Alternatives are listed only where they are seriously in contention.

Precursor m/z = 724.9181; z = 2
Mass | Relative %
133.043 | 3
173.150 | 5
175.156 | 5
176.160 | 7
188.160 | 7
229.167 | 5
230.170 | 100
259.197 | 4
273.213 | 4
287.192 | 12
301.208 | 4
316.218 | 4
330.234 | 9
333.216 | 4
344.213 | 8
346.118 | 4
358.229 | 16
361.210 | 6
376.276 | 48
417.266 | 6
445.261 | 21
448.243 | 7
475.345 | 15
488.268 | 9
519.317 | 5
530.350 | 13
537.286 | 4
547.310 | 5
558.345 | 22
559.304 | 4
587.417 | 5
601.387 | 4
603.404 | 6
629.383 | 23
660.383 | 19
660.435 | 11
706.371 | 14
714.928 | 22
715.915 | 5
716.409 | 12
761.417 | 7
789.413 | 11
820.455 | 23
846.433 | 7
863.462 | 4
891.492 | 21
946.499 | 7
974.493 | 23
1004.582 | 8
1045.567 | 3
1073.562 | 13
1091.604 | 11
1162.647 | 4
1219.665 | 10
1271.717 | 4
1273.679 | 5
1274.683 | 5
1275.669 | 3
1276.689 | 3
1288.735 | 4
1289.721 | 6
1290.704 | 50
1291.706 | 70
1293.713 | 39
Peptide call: (+229.16)-GASLAC(+57.02)GQVK(+229.16) (very strong, 99%)
Intensity explained: 56%; Observed mass: 1447.822 Da
Peak assignments: imm C(cam) at 133.043, whole tag at 230.170, a(1) at 259.197, b(1) at 287.192, a(2) at 330.234, internal C(+57.02)GQ at 346.118, b(2) at 358.229, y(1) at 376.276, a(3) at 417.266, b(3) at 445.261, y(2) at 475.345, a(4) at 530.350, b(4) at 558.345, a(5) at 601.387, y(3) at 603.404, b(5) at 629.383, prec-H2O(2+) at 715.915, prec-NH3(2+) at 716.409, a(6) at 761.417, b(6) at 789.413, y(5) at 820.455, b(7) at 846.433, y(6) at 891.492, a(8) at 946.499, b(8) at 974.493, y(7) at 1004.582, a(9) at 1045.567, b(9) at 1073.562, y(8) at 1091.604, y(9) at 1162.647

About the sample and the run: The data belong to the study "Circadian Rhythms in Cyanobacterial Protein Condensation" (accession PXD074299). Source species: Synechococcus elongatus PCC 7942 = FACHB-805. Pellet and supernatant proteins chloroform-methanol extracted, trypsin digested, TMT labelled and fractionated; nano C18 Reprosil column, 180 min ACN gradient, Orbitrap Fusion Lumos DDA top20 HCD. Experimental condition: strain: PCC 7942; time: dusk; extract: soluble supernatant fraction. The proteins had been digested by trypsin. Instrument = Orbitrap Fusion Lumos; fragmentation = HCD.